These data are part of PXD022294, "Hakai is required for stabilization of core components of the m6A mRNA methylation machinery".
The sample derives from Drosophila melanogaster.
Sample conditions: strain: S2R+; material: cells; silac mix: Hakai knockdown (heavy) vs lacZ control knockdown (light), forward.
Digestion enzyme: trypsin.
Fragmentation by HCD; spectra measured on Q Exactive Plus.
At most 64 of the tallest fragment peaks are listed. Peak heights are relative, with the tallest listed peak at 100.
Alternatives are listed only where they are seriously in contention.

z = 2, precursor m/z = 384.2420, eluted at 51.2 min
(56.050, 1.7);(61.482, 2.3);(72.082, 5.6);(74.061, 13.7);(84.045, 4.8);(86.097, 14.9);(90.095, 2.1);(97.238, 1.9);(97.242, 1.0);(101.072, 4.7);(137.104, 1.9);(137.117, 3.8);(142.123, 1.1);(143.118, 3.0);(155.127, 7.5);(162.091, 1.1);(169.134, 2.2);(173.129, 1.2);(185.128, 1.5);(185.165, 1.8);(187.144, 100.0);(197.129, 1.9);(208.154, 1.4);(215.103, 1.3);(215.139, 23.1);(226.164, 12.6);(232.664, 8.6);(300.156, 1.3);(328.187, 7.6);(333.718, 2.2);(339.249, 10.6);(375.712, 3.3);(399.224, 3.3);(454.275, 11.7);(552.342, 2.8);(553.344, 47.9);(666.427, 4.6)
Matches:
1) TLVDIAK[Label:13C(6)15N(2)]: 0.99
Molecular formula: C28[13C]6H62N6[15N]2O11
Monoisotopic mass: 766.4680 Da
Precursor mass error: +1.9 ppm
Explained intensity: 86%
Bonds covered: 6 of 6
Taxon: Drosophila melanogaster
Measured neutral mass: 766.469 Da
Order not fixed by the main ion series: none
Peak assignments:
  155.13 y1
  226.16 y2
  339.25 y3
  454.28 y4
  553.34 y5
  666.43 y6
  333.72 y6^2
  215.14 b2
  137.12 y1-H2O
  208.15 y2-H2O
  197.13 b2-H2O
  74.06 a1
  187.14 a2
  185.13 IA internal
  215.10 VD internal
  300.16 DIA internal
  328.19 LVD internal
  399.22 VDIA internal
  72.08 Imm-V
  86.10 Imm-L/I